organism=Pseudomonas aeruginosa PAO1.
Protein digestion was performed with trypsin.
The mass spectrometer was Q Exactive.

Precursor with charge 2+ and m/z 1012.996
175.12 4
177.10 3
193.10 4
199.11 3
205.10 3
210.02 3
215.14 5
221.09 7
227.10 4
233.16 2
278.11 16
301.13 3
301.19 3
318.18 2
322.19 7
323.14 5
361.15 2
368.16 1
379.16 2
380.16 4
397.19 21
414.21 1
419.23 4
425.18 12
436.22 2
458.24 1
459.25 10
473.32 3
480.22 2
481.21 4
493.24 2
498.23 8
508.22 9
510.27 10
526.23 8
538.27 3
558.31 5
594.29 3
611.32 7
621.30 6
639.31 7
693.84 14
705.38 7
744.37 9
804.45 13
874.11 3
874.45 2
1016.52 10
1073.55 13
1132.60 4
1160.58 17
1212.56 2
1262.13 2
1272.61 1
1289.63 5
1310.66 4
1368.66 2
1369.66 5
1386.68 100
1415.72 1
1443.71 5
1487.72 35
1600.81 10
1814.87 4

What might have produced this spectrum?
{"GYGFITPESGPDVFVHFR": "confident, 99%"}

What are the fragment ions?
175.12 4 y1
177.10 3 int GF-28
193.10 4 a2
199.11 3 int TP
205.10 3 int GF
210.02 3 ?
215.14 5 int IT
221.09 7 b2
227.10 4 int PE
233.16 2 ?
278.11 16 b3
301.13 3 ?
301.19 3 ?
318.18 2 int GFI
322.19 7 y2
323.14 5 ?
361.15 2 ?
368.16 1 int YGF
379.16 2 ?
380.16 4 ?
397.19 21 a4
414.21 1 ?
419.23 4 int GFIT
425.18 12 b4
436.22 2 ?
458.24 1 ?
459.25 10 y3
473.32 3 ?
480.22 2 ?
481.21 4 ?
493.24 2 ?
498.23 8 ?
508.22 9 ?
510.27 10 a5
526.23 8 ?
538.27 3 b5
558.31 5 y4
594.29 3 ?
611.32 7 a6
621.30 6 b6-18
639.31 7 b6
693.84 14 y12^2
705.38 7 y5
744.37 9 y13^2
804.45 13 y6
874.11 3 ?
874.45 2 y15^2
1016.52 10 y8
1073.55 13 y9
1132.60 4 ?
1160.58 17 y10
1212.56 2 ?
1262.13 2 ?
1272.61 1 y11-17
1289.63 5 y11
1310.66 4 ?
1368.66 2 y12-18
1369.66 5 y12-17
1386.68 100 y12
1415.72 1 ?
1443.71 5 ?
1487.72 35 y13
1600.81 10 y14
1814.87 4 ?